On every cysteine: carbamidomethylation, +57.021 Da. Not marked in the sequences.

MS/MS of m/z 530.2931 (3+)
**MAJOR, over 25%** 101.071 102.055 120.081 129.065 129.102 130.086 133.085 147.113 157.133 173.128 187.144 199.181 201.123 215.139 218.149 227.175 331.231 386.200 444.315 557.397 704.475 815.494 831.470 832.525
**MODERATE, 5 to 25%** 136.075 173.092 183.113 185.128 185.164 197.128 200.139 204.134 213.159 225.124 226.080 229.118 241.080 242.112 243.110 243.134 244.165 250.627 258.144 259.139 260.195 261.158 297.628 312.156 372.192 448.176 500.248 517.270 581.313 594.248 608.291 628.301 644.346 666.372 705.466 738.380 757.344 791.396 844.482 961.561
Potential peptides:
1. VTGQNQEQFLLLAK (high)
Elemental formula: C71H117N19O22
Theoretical neutral mass: 1587.8621 Da
Precursor error: -2.9 ppm
Bond coverage: 12 of 13
Protein: COP9 signalosome complex subunit 7a (COPS7A, Q9UBW8)
Peak identities:
y1+: 147.113
y2+: 218.149
y3+: 331.231
y4+: 444.315
y5+: 557.397
y6+: 704.475
y7+: 832.525
y8+: 961.561
y11++: 666.372
b2+: 201.123
b3+: 258.144
b4+: 386.200
b5+: 500.248
b6+: 628.301
b7+: 757.344
y1-H2O+: 129.102
y1-NH3+: 130.086
y2-H2O+: 200.139
y7-NH3+: 815.494
b2-H2O+: 183.113
a2+: 173.128
int(LA-CO): 157.133
int(LA): 185.128
int(LL-CO): 199.181
int(LL): 227.175
int(FL): 261.158
imm Q: 101.071
imm E: 102.055
imm F: 120.081

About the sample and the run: This one is from Homo sapiens. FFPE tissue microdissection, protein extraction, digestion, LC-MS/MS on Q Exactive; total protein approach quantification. Recorded for this sample: material: colorectal tissue, microdissected cells (FFPE); clinical group: adenoma. Proteolytic enzyme: trypsin. Fragmented by HCD.